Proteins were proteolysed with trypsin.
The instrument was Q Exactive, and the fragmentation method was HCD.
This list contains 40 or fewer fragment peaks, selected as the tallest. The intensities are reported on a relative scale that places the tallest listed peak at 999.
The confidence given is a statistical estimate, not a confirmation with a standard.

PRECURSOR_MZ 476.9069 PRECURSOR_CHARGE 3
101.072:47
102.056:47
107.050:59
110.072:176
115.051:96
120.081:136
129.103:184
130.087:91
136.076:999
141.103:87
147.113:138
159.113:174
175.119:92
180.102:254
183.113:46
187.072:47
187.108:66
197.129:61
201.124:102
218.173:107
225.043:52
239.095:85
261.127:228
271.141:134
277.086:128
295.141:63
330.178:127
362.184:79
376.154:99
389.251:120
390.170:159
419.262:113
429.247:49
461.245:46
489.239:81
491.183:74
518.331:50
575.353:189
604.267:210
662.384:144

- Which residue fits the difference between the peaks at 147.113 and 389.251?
  gap=242.138; residue=lysine (K) with a diglycine remnant of ubiquitin; residue mass=242.138

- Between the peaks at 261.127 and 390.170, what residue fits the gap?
  The spacing of 129.043 matches glutamate (E), whose residue mass is 129.043.

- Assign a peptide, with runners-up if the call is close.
  IM[+15.9949]EVDYSVSK[+114.0429]K 99%

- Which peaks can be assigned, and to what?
  147.113 [y1], 389.251 [y2], 575.353 [y4], 662.384 [y5], 261.127 [b2], 390.170 [b3], 489.239 [b4], 604.267 [b5], 129.103 [y1-H2O], 130.087 [y1-NH3], 197.129 [b2-CH4SO], 461.245 [a4], 159.113 [internal SV-CO], 187.108 [internal SV], 277.086 [internal M[+15.9949]E], 330.178 [internal SK[+114.0429]], 376.154 [internal M[+15.9949]EV], 429.247 [internal VSK[+114.0429]], 491.183 [internal M[+15.9949]EVD], 102.056 [imm E], 136.076 [imm Y]

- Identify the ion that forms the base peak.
  m/z 136.076 is identified as imm Y, representing the immonium ion of tyrosine.

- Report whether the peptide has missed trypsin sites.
  Count: 0.

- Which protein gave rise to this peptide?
  Insulin-like growth factor 2 mRNA-binding protein 2 (IGF2BP2, Q9Y6M1), residues 68 to 78.

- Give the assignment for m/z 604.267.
  m/z 604.267 represents b5, namely the first 5 residues (IMEVD), charge 1+.